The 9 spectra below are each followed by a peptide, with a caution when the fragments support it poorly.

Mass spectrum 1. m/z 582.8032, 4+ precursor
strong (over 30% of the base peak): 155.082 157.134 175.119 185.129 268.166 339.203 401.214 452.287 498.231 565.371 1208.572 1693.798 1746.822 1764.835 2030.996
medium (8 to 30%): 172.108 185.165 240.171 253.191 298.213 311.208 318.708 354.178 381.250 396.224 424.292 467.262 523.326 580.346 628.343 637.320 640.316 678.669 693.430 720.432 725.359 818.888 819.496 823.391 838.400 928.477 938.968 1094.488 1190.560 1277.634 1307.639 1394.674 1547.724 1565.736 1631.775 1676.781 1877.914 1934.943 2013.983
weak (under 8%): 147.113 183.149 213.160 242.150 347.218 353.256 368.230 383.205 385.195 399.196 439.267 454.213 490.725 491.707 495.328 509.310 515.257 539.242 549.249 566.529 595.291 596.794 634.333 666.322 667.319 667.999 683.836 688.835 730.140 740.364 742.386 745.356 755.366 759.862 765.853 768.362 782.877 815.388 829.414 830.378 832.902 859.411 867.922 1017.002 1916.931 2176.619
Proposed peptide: no reliable match

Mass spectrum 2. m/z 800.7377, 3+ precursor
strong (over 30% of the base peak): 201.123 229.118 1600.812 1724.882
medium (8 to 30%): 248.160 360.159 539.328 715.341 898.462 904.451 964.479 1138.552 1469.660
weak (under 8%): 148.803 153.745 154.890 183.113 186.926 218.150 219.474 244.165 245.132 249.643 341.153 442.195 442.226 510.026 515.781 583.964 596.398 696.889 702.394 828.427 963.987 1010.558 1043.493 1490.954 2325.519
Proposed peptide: VEMLMAPSKEQDVLLSHQDTK as its M+1 isotope, probability 90%
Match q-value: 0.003
Marked peaks: 201.123 is a2; 229.118 is b2; 245.132 is int. ML; 248.160 is y2; 360.159 is b3; 715.341 is y6; 828.427 is y7; 898.462 is y16^2; 963.987 is y17^2; 1724.882 is y15

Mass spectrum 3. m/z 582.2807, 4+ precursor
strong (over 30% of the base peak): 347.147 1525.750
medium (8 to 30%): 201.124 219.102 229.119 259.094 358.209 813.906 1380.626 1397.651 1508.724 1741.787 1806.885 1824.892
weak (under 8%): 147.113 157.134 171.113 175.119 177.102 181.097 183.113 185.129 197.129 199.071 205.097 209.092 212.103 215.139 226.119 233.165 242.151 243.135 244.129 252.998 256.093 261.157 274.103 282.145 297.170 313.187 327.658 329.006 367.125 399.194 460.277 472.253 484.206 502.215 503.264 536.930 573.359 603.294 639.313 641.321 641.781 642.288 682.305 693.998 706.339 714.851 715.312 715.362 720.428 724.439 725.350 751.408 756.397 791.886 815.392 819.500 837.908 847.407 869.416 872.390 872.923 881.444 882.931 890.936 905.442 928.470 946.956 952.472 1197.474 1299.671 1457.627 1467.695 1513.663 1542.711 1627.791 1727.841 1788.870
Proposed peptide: not identified

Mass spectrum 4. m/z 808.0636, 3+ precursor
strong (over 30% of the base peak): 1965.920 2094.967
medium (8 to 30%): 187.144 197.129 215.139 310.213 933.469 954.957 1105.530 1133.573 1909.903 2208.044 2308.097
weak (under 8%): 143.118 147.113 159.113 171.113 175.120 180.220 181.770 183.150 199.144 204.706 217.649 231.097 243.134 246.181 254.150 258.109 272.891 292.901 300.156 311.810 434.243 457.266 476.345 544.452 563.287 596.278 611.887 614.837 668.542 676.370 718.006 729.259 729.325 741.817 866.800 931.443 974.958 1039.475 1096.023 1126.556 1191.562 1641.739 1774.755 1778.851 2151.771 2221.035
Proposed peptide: ITLEGPTEDVNVAQEQIEGMVK plus a sodium ion in place of a proton (+21.982 Da), site not determined, probability 90%
Marked peaks: 143.118 is int. VA-28; 147.113 is y1; 171.113 is int. VA; 187.144 is a2; 197.129 is b2-18; 215.139 is b2; 243.134 is int. LE; 246.181 is y2; 258.109 is int. QE; 300.156 is int. LEG; 310.213 is b3-18; 434.243 is y4; 457.266 is b4; 563.287 is y5; 676.370 is y6; 933.469 is y8; 954.957 is y17^2; 974.958 is y18-17^2; 1039.475 is y19-17^2; 1096.023 is y20-17^2; 1965.920 is y18; 2094.967 is y19; 2208.044 is y20

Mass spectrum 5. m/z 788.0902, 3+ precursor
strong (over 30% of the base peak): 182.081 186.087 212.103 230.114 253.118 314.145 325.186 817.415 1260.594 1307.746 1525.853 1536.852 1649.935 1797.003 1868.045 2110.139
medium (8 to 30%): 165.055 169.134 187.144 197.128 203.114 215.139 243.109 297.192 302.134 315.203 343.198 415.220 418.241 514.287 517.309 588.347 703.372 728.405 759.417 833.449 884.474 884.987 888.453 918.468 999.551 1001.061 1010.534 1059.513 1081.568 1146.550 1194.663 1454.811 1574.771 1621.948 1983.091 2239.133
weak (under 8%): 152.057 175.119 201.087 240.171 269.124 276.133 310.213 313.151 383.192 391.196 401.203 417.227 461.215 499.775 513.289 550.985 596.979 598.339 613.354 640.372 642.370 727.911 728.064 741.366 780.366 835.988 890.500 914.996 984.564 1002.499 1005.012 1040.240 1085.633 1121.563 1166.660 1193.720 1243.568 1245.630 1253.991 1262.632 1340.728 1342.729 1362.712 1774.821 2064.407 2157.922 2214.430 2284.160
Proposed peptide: GATIPYRPKPASTPVIFAGGQAY, probability 99%
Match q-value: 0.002
Marked peaks: 182.081 is y1; 186.087 is int. AGG; 212.103 is b3-18; 230.114 is b3; 243.109 is int. GGQ; 253.118 is y2; 276.133 is int. FAG; 297.192 is int. KPA; 310.213 is int. PVI; 314.145 is int. AGGQ; 315.203 is a4; 325.186 is b4-18; 343.198 is b4; 417.227 is int. PYR; 642.370 is int. PYRPK; 759.417 is b7; 890.500 is b17-17^2; 984.564 is b9; 1010.534 is y19^2; 1340.728 is b13; 1536.852 is b15; 1621.948 is a16; 1649.935 is b16; 1797.003 is b17; 1868.045 is b18; 2110.139 is b21

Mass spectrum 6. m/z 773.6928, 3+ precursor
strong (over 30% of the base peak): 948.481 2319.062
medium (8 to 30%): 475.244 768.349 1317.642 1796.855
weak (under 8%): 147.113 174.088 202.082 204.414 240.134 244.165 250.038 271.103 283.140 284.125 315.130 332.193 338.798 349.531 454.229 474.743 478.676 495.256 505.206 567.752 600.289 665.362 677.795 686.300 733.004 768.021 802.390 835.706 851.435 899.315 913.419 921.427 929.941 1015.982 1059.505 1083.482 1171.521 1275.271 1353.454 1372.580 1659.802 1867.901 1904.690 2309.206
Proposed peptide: NSSYAHGGLDSN(-nh3)GKPADAVYGQK, probability 70%
Marked peaks: 147.113 is y1; 174.088 is a2; 202.082 is b2; 271.103 is b3-18; 283.140 is int. N(-nh3)GK; 284.125 is int. PAD; 332.193 is y3; 454.229 is int. PADAV; 474.743 is y9^2; 495.256 is y4; 505.206 is b5-18; 665.362 is y6; 686.300 is b14^2; 768.021 is precursor-17^3; 948.481 is y9; 1015.982 is y20^2; 1059.505 is y21^2; 1317.642 is y13; 1659.802 is y17; 1796.855 is y18; 1867.901 is y19; 2319.062 is precursor

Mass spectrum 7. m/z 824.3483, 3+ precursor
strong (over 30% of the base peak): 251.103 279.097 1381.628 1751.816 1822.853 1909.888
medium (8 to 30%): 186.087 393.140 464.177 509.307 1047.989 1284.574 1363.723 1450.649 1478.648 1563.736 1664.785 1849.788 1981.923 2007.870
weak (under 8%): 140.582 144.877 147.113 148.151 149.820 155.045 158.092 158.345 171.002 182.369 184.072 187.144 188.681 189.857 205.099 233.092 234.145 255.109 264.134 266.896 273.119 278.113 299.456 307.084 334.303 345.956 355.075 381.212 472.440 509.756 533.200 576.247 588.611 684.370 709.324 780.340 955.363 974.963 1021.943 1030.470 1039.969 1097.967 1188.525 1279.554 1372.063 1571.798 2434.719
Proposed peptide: DYNASASTIS(ph)PPSSMEEDKFSK, probability 95%
Marked peaks: 147.113 is y1; 158.092 is int. NA-28; 186.087 is int. NA; 234.145 is y2; 251.103 is a2; 255.109 is int. NAS-18; 273.119 is int. NAS; 278.113 is int. YN; 279.097 is b2; 381.212 is y3; 393.140 is b3; 464.177 is b4; 509.307 is y4; 533.200 is b5-18; 1047.989 is y20-98^2; 1284.574 is y11; 1381.628 is y12; 1450.649 is y13-98; 1563.736 is y14-98; 1664.785 is y15-98; 1751.816 is y16-98; 1822.853 is y17-98; 1849.788 is y16; 1909.888 is y18-98; 2007.870 is y18

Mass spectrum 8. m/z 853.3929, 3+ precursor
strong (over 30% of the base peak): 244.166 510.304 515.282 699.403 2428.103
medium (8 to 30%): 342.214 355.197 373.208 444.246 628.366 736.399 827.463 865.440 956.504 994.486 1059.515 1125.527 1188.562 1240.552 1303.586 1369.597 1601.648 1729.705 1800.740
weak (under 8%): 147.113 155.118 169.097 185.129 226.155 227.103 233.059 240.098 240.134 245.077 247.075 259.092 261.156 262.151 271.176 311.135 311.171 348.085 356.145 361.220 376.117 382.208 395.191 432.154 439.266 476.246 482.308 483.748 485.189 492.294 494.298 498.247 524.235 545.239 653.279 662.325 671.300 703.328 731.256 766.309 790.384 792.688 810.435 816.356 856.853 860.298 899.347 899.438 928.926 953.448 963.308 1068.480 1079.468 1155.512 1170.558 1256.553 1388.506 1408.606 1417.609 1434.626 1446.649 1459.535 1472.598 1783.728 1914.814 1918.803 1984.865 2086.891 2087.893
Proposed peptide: SGIGSTAEPVSQSTTSDYQWDVSR, probability 90%
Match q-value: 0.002
Marked peaks: 240.134 is b3-18; 262.151 is y2; 361.220 is y3; 476.246 is y4; 662.325 is y5; 703.328 is b8; 790.384 is y6; 899.438 is b10; 953.448 is y7; 1068.480 is y8; 1155.512 is y9; 1256.553 is y10

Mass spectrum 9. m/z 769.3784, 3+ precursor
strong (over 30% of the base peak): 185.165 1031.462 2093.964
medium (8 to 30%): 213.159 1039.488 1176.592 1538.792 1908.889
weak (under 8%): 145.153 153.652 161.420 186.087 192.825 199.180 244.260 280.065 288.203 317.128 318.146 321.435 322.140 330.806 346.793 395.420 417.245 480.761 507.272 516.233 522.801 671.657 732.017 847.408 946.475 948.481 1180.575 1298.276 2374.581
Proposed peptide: LVGQGATAVLLDVPDSEGEAQAK with a calcium ion in place of two protons (+37.947 Da) (unlocalised), probability 40%
Marked peaks: 185.165 is a2; 186.087 is int. GQ; 213.159 is b2; 417.245 is y4; 516.233 is y10^2; 1031.462 is y10; 1176.592 is b12; 1908.889 is y19; 2093.964 is y21

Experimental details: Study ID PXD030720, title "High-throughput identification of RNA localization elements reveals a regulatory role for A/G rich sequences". The sample originates from Mus musculus. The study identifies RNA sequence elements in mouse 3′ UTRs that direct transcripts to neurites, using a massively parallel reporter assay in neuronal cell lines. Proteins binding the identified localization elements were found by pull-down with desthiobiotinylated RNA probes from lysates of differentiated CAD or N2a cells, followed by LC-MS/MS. Desthiobiotinylated in vitro transcribed RNA probes on streptavidin beads incubated with differentiated CAD or N2a cell lysate; eluates TCA-precipitated, microwave-assisted trypsin digestion; nanoAcquity UPLC with Q Exactive, HCD; MaxQuant label-free. enzyme=trypsin. Spectra were acquired on Q Exactive HF. Processing: isotope clusters collapsed and converted to charge 1; other peaks left as measured.